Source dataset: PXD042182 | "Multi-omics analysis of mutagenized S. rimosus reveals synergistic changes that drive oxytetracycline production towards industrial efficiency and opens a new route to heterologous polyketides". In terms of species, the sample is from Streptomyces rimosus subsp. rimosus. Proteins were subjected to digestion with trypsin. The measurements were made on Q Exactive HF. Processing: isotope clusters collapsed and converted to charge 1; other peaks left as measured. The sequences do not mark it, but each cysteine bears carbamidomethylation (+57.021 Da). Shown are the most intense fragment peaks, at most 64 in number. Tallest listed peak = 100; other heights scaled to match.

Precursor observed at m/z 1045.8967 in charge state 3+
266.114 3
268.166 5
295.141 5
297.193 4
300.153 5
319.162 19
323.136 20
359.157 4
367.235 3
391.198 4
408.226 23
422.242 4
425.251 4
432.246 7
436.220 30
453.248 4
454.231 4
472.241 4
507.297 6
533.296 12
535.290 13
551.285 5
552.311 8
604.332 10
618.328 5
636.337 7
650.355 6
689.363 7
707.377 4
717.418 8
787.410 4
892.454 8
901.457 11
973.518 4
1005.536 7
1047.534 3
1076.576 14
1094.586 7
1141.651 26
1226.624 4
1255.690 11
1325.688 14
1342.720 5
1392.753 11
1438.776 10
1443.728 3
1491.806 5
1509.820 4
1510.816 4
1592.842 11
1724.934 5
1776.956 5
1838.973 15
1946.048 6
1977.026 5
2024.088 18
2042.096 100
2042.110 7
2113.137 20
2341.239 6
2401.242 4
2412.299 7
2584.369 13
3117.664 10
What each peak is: {"y3+": 319.162, "y4+": 432.246, "y5+": 533.296, "y6+": 604.332, "y7+": 717.418, "y11+": 1141.651, "y12+": 1255.690, "y13+": 1392.753, "y17+": 1776.956, "y20+": 2042.096, "y21+": 2113.137, "y23+": 2341.239, "y24+": 2412.299, "y26+": 2584.369, "b5+": 453.248, "b6+": 552.311, "b12+": 1094.586, "y20-H2O+": 2024.088, "b3-NH3+": 266.114, "b4-NH3+": 323.136, "b5-NH3+": 436.220, "b6-NH3+": 535.290, "b7-NH3+": 636.337, "b8-NH3+": 707.377, "b10-H2O+": 892.454, "b11-H2O+": 1005.536, "b12-H2O+": 1076.576, "b21-H2O+": 1977.026, "b25-H2O+": 2401.242, "a5+": 425.251, "int PGL": 268.166, "int TAAD": 359.157, "int PGLV": 367.235, "int PPAGV": 422.242, "int PAGVE": 454.231, "int PPAGVE": 551.285}
Ranking:
#1 QGPGLVTAADIAPPAGVEVHNPDLVLATLN[Deamidated]GK	95%
Mods: deamidation on N30 | Theoretical neutral mass: 3134.6612 Da | Intensity explained: 69% | Backbone bonds with an ion: 15 of 31 | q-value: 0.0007 | Protein: DNA-directed RNA polymerase subunit alpha (rpoA, A0ABY3Z5Y0) | Residues: 100-131 | Taxon: Streptomyces rimosus | Measured neutral mass: 3134.668 Da | Residues whose order the peaks leave open: Q1-L5, T7-A8, D10-I11, P13-A15, G16-V19, P22-V25, N30-K32